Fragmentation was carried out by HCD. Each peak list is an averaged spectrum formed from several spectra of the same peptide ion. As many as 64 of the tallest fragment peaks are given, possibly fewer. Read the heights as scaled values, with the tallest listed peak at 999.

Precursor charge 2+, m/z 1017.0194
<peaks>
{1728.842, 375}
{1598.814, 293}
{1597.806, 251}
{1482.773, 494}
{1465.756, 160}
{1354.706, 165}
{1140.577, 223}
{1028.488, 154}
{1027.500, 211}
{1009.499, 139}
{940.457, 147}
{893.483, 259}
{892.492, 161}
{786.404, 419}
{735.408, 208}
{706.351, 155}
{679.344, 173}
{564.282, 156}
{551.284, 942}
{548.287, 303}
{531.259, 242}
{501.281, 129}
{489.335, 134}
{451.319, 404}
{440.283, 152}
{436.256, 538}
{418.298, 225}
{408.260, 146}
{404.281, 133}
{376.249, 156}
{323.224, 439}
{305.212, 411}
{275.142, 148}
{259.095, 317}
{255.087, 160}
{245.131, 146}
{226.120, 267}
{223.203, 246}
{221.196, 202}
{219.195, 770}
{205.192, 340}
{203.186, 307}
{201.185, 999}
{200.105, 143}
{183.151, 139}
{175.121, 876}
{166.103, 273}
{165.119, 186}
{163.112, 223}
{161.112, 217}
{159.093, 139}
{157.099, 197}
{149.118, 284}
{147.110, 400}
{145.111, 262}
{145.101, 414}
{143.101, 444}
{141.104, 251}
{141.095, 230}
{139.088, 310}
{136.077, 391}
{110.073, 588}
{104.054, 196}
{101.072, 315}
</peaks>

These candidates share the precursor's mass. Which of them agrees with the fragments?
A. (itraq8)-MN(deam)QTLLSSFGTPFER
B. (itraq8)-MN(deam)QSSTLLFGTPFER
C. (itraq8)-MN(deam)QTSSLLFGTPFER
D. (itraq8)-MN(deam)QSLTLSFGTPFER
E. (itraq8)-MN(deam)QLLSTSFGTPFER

A fits best. Matched fragment ions of the b and y series: 13 for A, 9 for B, 9 for C, 10 for D and 10 for E.

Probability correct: 0.99
Fragment ions: {"y1 +R": 175.121, "y4 +PFE": 548.287, "y6 +GT": 706.351, "y8 +SF": 940.457, "y9 +S": 1027.500, "y10 +L": 1140.577, "y12 +TL": 1354.706, "y13 +Q": 1482.773, "y14 +N(deam)": 1597.806, "b1 +(itraq8)-M": 436.256, "b2 +N(deam)": 551.284, "b3 +Q": 679.344, "b5 +TL": 893.483, "y4-17": 531.259, "y13-17": 1465.756, "a1": 408.260, "Imm-Q": 101.072, "Imm-M": 104.054, "whole tag": 305.212, "y9 M+1": 1028.488, "y14 M+1": 1598.814}